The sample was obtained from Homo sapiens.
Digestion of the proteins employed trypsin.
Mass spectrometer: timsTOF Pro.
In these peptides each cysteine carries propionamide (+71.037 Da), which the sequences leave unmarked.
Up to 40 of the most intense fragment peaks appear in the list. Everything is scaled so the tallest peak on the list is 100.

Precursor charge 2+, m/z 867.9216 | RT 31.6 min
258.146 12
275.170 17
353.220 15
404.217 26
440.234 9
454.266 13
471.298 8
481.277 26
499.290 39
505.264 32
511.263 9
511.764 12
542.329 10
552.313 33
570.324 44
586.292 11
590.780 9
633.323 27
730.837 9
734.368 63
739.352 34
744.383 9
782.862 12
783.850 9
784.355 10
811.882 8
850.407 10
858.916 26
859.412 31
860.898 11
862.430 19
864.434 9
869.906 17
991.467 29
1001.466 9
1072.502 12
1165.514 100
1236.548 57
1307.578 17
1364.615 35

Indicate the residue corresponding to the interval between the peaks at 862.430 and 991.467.
Taking the difference yields 129.037, in agreement with glutamate (E), residue mass 129.043.

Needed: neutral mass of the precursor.
The expression (m/z − 1.00728) × 2 evaluates to 1733.829 Da.

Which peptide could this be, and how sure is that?
LGSLGAACEQTQTEGAK (prob. 0.99)

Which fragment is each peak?
1165.514,y10+
734.368,y7+
1236.548,y11+
570.324,b7+
499.290,b6+
1364.615,y13+
739.352,y14++
552.313,b7-H2O+
505.264,y5+
859.412,precursor-NH3++
991.467,y9+
633.323,y6+
858.916,precursor-H2O++
481.277,b6-H2O+
404.217,y4+
862.430,y8+
275.170,y3+
1307.578,y12+
353.220,b4-H2O+
258.146,b3+
782.862,y15++
542.329,a7+
1001.466,b10+
744.383,b8+
730.837,y14-NH3++

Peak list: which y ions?
y3, y4, y5, y6, y7, y8, y9, y10, y11, y12, y13, y14 and y15.

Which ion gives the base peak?
The signal at m/z 1165.514 is annotated y10+: the last 10 residues (CEQTQTEGAK), charge 1+.

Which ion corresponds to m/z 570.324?
The ion b7+ gives the peak at m/z 570.324; it corresponds to the first 7 residues (LGSLGAA), charge 1+.

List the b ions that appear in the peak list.
b3, b6, b7, b8 and b10.